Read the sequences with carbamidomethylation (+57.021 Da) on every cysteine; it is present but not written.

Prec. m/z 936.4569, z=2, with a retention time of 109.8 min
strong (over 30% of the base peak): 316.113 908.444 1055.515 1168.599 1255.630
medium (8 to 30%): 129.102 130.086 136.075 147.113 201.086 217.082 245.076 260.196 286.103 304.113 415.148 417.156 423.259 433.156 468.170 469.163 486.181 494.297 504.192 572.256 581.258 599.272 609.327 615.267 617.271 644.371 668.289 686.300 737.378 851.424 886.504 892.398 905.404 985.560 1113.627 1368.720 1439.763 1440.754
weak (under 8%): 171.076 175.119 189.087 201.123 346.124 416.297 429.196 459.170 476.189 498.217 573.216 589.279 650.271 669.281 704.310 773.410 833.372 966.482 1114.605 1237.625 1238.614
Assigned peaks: 147.113 (y1) | 260.196 (y2) | 423.259 (y3) | 494.297 (y4) | 609.327 (y5) | 737.378 (y6) | 851.424 (y7) | 908.444 (y8) | 1055.515 (y9) | 1168.599 (y10) | 1255.630 (y11) | 1368.720 (y12) | 1439.763 (y13) | 189.087 (b2) | 304.113 (b3) | 433.156 (b4) | 504.192 (b5) | 617.271 (b6) | 704.310 (b7) | 129.102 (y1-18) | 130.086 (y1-17) | 1237.625 (y11-18) | 1238.614 (y11-17) | 171.076 (b2-18) | 286.103 (b3-18) | 415.148 (b4-18) | 486.181 (b5-18) | 599.272 (b6-18) | 686.300 (b7-18) | 589.279 (a6) | 201.086 (int EA) | 201.123 (int LS) | 217.082 (int TD) | 245.076 (int DE) | 316.113 (int DEA) | 346.124 (int TDE) | 429.196 (int DEAL) | 136.075 (Y immonium) | 1440.754 (y13+i)
Proposed peptides:
1) STDEALSLFGNQDAYLK, probability 99%
Precursor mass error: +2.3 ppm; Explained intensity: 80%; Bond coverage: 15 of 16; Observed mass: 1870.899 Da; Order not shown by the fragments: S1-T2

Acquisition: Biological source: Bacillus atrophaeus ATCC 9372. Experimental condition: strain: ATCC 9372; material: spores; extract: SDS-PAGE single band, trypsin digest. Cleavage enzyme: trypsin. Run on Q Exactive HF.